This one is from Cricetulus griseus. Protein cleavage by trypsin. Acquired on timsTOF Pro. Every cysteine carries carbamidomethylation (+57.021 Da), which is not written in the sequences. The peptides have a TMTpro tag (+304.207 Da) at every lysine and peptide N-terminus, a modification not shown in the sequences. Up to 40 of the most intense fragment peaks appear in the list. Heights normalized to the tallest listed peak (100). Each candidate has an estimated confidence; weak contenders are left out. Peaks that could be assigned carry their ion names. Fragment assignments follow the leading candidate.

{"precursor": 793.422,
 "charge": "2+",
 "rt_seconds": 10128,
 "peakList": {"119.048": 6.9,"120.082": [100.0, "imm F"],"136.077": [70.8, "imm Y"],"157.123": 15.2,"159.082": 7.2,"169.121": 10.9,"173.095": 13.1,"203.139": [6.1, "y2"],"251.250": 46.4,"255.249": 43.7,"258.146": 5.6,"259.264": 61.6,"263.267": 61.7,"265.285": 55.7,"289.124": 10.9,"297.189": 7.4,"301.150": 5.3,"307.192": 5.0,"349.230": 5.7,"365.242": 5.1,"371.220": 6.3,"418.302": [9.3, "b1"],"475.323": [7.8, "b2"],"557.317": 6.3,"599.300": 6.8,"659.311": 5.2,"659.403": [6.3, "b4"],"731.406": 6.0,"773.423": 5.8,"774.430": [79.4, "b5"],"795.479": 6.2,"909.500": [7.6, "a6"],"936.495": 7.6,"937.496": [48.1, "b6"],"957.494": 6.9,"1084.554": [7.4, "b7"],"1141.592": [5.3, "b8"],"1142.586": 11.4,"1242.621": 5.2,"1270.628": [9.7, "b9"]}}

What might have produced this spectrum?
1. LGPSDYFGEIAL, probability 99%

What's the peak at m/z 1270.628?
The peak at m/z 1270.628 is the ion b9, which here means the first 9 residues (LGPSDYFGE), charge 1+.

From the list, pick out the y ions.
y2.